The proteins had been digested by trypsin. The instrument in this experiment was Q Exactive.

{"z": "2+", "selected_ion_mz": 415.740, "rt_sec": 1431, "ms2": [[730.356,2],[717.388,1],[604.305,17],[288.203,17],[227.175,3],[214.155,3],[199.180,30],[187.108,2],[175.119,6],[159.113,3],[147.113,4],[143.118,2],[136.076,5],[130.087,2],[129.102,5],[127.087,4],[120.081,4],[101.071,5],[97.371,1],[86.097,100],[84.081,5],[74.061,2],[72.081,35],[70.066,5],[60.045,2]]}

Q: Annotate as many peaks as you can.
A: {"y1 +R": 175.119, "y2 +L": 288.203, "y5 +SND": 604.305, "y6 +I": 717.388, "b2 +LI": 227.175, "a2": 199.180, "imm(S)": 60.045, "imm(L/I)": 86.097}

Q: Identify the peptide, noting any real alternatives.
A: LISNDLR (confident, 98%)

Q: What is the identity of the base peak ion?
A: m/z 86.097 is due to imm(L/I), that is, the immonium ion of leucine or isoleucine.

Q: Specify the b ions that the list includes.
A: b2.

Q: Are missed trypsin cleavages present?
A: No, none.

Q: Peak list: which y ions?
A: y1, y2, y5 and y6.